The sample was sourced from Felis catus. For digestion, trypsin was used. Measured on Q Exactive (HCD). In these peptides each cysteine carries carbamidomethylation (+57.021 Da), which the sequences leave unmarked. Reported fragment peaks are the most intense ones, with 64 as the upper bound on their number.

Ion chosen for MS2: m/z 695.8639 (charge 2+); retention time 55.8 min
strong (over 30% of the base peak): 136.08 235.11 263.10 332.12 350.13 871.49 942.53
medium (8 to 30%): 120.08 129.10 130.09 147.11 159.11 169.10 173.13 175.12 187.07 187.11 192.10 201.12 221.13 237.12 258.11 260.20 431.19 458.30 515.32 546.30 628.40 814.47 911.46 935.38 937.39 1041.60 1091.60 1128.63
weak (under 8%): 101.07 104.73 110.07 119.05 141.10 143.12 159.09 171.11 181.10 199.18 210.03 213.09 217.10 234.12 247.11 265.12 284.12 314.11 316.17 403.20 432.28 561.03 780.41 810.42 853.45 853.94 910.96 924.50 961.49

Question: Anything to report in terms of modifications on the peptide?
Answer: No, there is none to report.

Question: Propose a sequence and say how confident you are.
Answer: DFSVAGGELGPTLK (prob. 99%)

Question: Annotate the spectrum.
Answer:
120.08  Imm-F
129.10  y1-H2O
130.09  y1-NH3
143.12  internal VA-CO
147.11  y1
159.11  internal SV-CO
169.10  internal SV-H2O
171.11  internal VA
187.07  internal GE
187.11  internal SV
235.11  a2
260.20  y2
263.10  b2
332.12  b3-H2O
350.13  b3
431.19  b4-H2O
458.30  y4
515.32  y5
628.40  y6
814.47  y8
871.49  y9
942.53  y10
1041.60  y11
1128.63  y12

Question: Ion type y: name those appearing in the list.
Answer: y1, y2, y4, y5, y6, y8, y9, y10, y11 and y12.

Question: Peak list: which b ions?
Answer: b2 and b3.

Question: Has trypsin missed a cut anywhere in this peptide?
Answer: Missed sites: 0.

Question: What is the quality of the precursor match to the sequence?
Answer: Calculation gives m/z 695.8643, hence an error of -0.5 ppm.